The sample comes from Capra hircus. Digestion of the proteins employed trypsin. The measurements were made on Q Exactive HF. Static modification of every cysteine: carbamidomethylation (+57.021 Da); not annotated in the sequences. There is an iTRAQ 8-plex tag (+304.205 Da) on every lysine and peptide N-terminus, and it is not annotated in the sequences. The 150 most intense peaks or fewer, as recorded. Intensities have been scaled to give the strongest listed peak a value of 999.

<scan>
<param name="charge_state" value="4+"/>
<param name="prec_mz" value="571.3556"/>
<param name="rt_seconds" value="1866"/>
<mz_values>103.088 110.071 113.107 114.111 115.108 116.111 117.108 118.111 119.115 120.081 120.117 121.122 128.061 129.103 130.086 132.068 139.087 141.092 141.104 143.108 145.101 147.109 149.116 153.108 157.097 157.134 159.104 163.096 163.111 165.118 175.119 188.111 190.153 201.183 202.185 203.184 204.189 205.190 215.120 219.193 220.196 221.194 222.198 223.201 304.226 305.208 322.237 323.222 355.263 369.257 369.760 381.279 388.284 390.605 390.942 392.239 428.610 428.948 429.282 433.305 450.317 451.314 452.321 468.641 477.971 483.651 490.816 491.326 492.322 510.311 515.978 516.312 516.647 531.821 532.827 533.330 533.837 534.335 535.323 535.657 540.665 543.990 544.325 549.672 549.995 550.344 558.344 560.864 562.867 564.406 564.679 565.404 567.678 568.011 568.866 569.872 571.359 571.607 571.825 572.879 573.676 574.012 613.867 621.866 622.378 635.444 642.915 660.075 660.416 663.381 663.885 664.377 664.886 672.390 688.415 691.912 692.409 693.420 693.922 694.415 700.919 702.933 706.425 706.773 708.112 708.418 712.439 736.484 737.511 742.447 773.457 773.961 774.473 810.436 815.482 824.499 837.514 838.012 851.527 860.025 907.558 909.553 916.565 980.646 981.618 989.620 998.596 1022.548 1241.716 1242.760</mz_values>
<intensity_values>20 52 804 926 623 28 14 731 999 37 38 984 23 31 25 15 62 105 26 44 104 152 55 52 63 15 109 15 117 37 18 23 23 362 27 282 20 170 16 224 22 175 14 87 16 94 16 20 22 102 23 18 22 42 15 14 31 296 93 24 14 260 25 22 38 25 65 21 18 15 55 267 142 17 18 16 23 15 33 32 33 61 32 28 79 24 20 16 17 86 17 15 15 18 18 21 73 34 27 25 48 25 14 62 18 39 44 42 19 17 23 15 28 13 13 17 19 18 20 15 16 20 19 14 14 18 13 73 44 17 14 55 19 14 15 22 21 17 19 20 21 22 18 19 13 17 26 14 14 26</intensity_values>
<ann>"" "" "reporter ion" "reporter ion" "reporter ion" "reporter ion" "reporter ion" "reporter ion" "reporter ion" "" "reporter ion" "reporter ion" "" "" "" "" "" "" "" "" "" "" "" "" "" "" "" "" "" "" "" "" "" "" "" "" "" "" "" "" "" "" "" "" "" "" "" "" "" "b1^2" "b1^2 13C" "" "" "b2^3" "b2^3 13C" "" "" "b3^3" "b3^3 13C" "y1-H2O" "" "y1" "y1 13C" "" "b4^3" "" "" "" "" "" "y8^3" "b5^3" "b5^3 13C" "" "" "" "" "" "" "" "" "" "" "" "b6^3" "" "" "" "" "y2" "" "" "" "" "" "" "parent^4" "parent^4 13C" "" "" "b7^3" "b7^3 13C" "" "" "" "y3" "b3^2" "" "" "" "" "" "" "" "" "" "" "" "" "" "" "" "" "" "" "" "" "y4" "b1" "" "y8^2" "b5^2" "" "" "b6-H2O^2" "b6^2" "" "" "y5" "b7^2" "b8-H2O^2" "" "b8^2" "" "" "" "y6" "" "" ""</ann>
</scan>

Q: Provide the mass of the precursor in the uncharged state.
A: First m/z − 1.00728, then × 4: 2281.393 Da.

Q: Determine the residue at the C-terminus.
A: It is lysine (K).

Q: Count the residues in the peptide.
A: The peptide has 9 residues.

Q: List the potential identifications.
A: KKDFDTALK
Confidence in the match: 99%